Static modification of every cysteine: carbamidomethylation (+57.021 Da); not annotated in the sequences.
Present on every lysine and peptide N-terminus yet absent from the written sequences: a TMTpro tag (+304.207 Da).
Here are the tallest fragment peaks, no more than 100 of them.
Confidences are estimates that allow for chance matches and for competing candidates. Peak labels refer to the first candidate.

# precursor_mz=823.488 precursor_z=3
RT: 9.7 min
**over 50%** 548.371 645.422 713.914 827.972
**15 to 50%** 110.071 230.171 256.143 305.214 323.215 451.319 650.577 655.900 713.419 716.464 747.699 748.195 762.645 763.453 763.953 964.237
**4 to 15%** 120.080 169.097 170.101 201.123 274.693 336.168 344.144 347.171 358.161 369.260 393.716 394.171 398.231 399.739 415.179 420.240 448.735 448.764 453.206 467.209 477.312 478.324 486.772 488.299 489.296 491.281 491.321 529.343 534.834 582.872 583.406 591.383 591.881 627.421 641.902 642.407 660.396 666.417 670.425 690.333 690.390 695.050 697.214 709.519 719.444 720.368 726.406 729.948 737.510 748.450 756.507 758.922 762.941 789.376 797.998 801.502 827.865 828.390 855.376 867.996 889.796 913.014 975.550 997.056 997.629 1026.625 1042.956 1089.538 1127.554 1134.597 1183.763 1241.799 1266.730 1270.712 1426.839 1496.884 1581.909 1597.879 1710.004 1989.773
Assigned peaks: y1 = 451.319; y2 = 548.371; y2++ = 274.693; y3 = 645.422; y3++ = 323.215; y4 = 716.464; b1 = 737.510; b1++ = 369.260; b3++ = 491.321; b4++ = 534.834; b5++ = 591.383; b6++ = 655.900; b7++ = 713.419; b8++ = 762.941; y7-NH3 = 1026.625; b5-NH3++ = 582.872; b10-H2O++ = 867.996; a1 = 709.519; internal EDV = 344.144; internal IED = 358.161; imm(F) = 120.080; whole tag = 305.214; b5++ isotope = 591.881
Interpretation: KPFSIEDVEVAPPK (99%)
PTMs: only the fixed ones
Elemental formula: C96[13C]21H189N19[15N]6O31
Share of listed intensity explained: 31%
From protein: All-trans-retinol dehydrogenase [NAD(+)] ADH1B (ADH1B, P00325)
Taxon: Homo sapiens
Measured neutral mass: 2467.442 Da
Residues the ladder does not order: P2-F3, E9-V10

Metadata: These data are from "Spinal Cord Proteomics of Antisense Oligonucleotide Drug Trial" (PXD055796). The biological material was derived from Homo sapiens. Sample conditions: run type: fraction series; material: spinal cord tissue; extract: high-pH reversed-phase peptide fraction; fraction: 05. Enzymatic digestion was performed using trypsin. MS instrument: Orbitrap Astral | fragmentation: HCD.